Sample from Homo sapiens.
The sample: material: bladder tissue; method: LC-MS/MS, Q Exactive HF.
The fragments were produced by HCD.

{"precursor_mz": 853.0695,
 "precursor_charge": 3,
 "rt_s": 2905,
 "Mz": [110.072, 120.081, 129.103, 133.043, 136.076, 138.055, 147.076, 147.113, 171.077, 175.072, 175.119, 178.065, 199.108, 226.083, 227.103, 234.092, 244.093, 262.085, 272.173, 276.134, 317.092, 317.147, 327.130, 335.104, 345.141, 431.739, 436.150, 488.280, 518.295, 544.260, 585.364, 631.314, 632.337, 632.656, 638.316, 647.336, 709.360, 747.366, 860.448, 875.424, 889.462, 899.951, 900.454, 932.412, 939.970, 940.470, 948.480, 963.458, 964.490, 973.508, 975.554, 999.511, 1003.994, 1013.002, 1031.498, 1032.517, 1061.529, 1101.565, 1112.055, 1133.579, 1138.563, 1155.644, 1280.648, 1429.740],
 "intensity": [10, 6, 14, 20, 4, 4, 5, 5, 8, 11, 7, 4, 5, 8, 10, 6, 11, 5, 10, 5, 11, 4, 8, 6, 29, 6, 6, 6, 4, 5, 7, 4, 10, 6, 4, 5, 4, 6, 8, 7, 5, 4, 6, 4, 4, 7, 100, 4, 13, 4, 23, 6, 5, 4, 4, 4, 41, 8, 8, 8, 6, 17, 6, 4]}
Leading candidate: SSC[Carbamidomethyl]TPEPPAEHYQAILEENKEK, 90%
PTMs: carbamidomethylation on C3 | Calculated mass: 2556.1802 Da | Bonds covered: 10 of 21 | Protein match: Tubulin--tyrosine ligase-like protein 12 (TTLL12, Q14166) | Residues: 268-289 | Precursor neutral mass: 2556.187 Da
Annotated peaks: 110.072 is H immonium, 129.103 is y1-H2O, 133.043 is C(cam) immonium, 136.076 is Y immonium, 147.076 is a2, 147.113 is y1, 175.072 is b2, 317.092 is b3-H2O, 335.104 is b3, 436.150 is b4, 518.295 is y4, 647.336 is y5, 889.462 is y7, 899.951 is y15^2+, 900.454 is y15^2+ iso1, 939.970 is y16-NH3^2+, 940.470 is y16-NH3^2+ iso1, 948.480 is y16^2+, 1003.994 is y17-H2O^2+, 1013.002 is y17^2+, 1061.529 is y18^2+, 1112.055 is y19^2+